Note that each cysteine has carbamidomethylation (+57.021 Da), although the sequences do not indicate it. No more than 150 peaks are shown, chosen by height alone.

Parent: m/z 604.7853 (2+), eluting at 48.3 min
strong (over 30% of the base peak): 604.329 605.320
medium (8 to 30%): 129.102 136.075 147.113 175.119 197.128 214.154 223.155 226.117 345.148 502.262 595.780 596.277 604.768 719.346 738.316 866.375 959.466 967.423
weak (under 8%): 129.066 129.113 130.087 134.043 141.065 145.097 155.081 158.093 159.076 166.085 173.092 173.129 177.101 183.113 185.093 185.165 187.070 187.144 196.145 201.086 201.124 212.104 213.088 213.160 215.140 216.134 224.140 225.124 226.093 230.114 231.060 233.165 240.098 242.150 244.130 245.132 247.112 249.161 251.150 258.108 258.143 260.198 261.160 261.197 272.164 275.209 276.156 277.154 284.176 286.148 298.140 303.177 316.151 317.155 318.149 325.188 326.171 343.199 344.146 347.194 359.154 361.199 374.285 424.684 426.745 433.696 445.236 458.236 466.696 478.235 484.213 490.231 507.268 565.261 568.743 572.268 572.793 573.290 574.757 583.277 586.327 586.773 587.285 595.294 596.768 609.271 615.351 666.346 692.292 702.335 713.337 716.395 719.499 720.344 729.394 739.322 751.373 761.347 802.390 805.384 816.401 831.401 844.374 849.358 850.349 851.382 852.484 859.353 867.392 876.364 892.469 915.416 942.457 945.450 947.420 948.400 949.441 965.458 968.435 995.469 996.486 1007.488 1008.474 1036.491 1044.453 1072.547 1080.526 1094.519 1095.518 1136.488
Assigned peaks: 147.11 (y1 +K) | 276.16 (y2 +E) | 347.19 (y3 +A) | 478.24 (y4 +M) | 609.27 (y5 +M) | 738.32 (y6 +E) | 866.38 (y7 +Q) | 433.70 (y7²⁺) | 967.42 (y8 +T) | 484.21 (y8²⁺) | 1080.53 (y9 +L) | 242.15 (b2 +QL) | 343.20 (b3 +T) | 129.10 (y1-H2O) | 130.09 (y1-NH3) | 258.14 (y2-H2O) | 849.36 (y7-NH3) | 424.68 (y7-H2O²⁺) | 224.14 (b2-H2O) | 225.12 (b2-NH3) | 325.19 (b3-H2O) | 326.17 (b3-NH3) | 583.28 (b5-NH3) | 713.34 (b6-H2O) | 844.37 (b7-H2O) | 915.42 (b8-H2O) | 1044.45 (b9-H2O) | 214.15 (a2) | 595.78 (precursor-H2O²⁺) | 359.15 (int(TQE)) | 596.28 (precursor-H2O²⁺ 13C) | 739.32 (y6 13C)
Likeliest peptide: QLTQEMMAEK, 0.99
Modified residues: none
Formula: C49H85N13O18S2
Monoisotopic mass: 1207.5577 Da
Error: -1.4 ppm
Bond coverage: 9 of 9
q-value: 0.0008
Neutral mass: 1207.556 Da

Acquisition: This sample is of Cricetulus griseus origin. Conditions of this sample: strain: CHO-K1 (monoclonal antibody producing); material: cells; medium: SFM-II; treatment: 37 °C (no shift). Enzymatic digestion was performed using trypsin. The instrument in this experiment was Orbitrap Eclipse; ions were fragmented by HCD.